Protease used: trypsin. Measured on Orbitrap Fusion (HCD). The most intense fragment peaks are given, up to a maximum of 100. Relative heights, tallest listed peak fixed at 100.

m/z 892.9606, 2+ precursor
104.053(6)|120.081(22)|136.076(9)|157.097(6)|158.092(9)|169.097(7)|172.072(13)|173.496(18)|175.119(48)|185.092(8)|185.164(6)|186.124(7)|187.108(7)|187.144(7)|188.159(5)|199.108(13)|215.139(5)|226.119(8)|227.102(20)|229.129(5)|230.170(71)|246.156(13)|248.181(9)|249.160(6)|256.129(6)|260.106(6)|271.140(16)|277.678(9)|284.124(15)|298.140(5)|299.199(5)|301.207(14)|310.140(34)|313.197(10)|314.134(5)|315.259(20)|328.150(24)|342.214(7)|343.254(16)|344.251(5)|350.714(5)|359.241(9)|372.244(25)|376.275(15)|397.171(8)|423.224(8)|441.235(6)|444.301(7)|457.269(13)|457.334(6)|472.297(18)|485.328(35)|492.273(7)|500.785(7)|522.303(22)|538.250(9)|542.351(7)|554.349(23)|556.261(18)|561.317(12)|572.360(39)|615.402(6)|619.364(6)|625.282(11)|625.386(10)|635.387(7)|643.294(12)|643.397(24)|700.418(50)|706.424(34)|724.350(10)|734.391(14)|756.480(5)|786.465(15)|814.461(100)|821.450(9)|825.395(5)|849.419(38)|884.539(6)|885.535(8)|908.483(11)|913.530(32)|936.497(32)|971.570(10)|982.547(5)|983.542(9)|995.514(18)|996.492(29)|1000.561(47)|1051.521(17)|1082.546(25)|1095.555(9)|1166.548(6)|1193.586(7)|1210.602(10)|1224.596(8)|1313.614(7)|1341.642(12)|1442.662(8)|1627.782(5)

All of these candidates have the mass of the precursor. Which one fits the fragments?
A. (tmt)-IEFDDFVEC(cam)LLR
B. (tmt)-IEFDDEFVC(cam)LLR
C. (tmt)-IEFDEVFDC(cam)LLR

Select A ((tmt)-IEFDDFVEC(cam)LLR).

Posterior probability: 99%
Annotated peaks: 230.170: whole tag; 175.119: y1; 849.419: b5; 936.497: y7; 996.492: b6; 120.081: imm(F); 315.259: a1; 472.297: b2; 1051.521: y8; 343.254: b1; 734.391: b4; 561.317: y4; 1095.555: b7; 158.092: y1-NH3; 1442.662: y11; 1224.596: b8; 1313.614: y10; 444.301: a2; 619.364: b3; 1166.548: y9
Another precursor seems to contribute: (tmt)-AALSAGNVSPETIDSVIVGNVMQSSSDAIYLAR (4+), giving 246.156: y2; 359.241: y3; 372.244: b2; 485.328: b3; 522.303: y4; 572.360: b4; 635.387: y5; 643.397: b5; 700.418: b6; 706.424: y6; 814.461: b7; 821.450: y7; 908.483: y8; 913.530: b8; 995.514: y9; 1000.561: b9; 1082.546: y10; 1210.602: y11; 1341.642: y12